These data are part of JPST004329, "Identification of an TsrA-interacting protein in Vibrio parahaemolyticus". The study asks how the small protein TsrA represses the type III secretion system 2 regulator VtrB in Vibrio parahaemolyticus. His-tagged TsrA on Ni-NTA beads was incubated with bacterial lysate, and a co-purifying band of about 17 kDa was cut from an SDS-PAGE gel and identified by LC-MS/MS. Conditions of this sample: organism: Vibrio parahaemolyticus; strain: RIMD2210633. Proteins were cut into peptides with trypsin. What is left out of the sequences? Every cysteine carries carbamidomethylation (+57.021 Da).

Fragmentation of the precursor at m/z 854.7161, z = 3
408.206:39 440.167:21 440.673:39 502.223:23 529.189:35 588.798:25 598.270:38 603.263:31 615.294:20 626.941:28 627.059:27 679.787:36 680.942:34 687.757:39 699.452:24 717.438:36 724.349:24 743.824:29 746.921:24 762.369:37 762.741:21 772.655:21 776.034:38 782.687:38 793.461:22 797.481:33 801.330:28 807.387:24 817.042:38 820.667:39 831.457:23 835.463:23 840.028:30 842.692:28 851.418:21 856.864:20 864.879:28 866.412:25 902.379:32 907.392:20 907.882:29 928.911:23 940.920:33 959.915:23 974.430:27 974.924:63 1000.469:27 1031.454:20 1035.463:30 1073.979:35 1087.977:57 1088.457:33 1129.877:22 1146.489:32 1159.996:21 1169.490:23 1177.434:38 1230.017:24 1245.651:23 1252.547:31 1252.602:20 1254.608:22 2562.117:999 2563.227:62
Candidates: unknown
Measured neutral mass: 2561.126 Da